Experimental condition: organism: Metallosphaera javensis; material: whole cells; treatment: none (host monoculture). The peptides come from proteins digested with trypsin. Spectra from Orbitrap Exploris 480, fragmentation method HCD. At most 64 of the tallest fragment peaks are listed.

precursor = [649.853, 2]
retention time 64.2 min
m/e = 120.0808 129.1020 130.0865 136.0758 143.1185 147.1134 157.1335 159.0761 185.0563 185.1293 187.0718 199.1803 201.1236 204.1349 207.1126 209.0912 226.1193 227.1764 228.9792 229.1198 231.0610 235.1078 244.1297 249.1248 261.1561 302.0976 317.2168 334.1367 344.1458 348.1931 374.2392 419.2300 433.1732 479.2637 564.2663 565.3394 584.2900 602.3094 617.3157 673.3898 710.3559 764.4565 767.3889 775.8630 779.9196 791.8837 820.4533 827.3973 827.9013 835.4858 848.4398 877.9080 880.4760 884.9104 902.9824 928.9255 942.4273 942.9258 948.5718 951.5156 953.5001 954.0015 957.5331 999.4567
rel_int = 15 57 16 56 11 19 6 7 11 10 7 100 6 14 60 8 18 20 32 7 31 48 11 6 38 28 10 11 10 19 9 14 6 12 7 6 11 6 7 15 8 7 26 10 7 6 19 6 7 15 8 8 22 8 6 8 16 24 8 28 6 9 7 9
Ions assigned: 207.11 a2+, 129.10 y1-H2O+, 235.11 b2+, 951.52 y9+, 767.39 y7+, 880.48 y8+, 348.19 b3+, 147.11 y1+, 130.09 y1-NH3+, 120.08 imm(F), 419.23 b4+, 204.13 y2+, 317.22 y3+, 565.34 y5+
Proposed peptides:
#1 SFIAISDTFIGK - 0.99
Chemical formula: C61H95N13O18
Share of listed intensity explained: 33%
Bonds covered: 8 of 11
Neutral mass: 1297.691 Da